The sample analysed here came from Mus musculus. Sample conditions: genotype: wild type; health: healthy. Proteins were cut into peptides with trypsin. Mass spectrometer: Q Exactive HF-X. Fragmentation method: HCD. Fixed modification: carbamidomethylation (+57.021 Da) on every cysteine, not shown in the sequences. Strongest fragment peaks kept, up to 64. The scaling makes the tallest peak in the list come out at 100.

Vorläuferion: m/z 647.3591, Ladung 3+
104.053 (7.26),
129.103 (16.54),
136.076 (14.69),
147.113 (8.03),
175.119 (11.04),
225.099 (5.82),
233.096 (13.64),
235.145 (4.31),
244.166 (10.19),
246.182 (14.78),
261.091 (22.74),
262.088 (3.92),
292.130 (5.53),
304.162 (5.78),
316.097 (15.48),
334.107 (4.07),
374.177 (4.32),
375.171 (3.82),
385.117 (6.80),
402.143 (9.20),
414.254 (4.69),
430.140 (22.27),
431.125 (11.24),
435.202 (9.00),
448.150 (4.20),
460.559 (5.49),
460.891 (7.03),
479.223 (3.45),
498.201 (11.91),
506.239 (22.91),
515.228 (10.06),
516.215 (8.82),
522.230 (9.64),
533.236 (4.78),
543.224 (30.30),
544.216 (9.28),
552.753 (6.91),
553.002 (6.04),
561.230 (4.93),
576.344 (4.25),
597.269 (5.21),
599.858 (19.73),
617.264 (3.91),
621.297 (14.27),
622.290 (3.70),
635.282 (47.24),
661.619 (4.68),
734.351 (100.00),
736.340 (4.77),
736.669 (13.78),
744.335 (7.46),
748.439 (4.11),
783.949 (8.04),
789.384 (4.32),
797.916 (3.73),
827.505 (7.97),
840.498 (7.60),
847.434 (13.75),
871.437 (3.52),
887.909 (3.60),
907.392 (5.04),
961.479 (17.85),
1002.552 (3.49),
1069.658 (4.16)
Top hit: MEIATKDPLNPIKQDVK
Estimated probability: 0.90
Modifications: none | Chemical formula: C85H146N22O27S | Calculated monoisotopic mass: 1939.0448 Da | Precursor mass error: +5.5 ppm | Matched intensity: 18% | Cleavages seen: 7 of 16 | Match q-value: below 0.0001 | Protein: Inorganic pyrophosphatase (Ppa1, Q9D819) | Location: 58-74 | Order not fixed by the main ion series: M1-E2, T5-D7, P8-N10, P11-D15
Peak labels: 147.113 = y1 | 246.182 = y2 | 827.505 = y7 | 414.254 = y7++ | 576.344 = y10++ | 748.439 = y13++ | 783.949 = y14++ | 840.498 = y15++ | 261.091 = b2 | 374.177 = b3 | 789.384 = b7 | 129.103 = y1-H2O | 233.096 = a2 | 104.053 = immonium M
Likely interfering peptide: EGM[Oxidation]NIVEAMER [z=2] - 175.119 = y1 | 304.162 = y2 | 334.107 = b3 | 435.202 = y3 | 448.150 = b4 | 506.239 = y4 | 635.282 = y5 | 734.351 = y6 | 847.434 = y7 | 961.479 = y8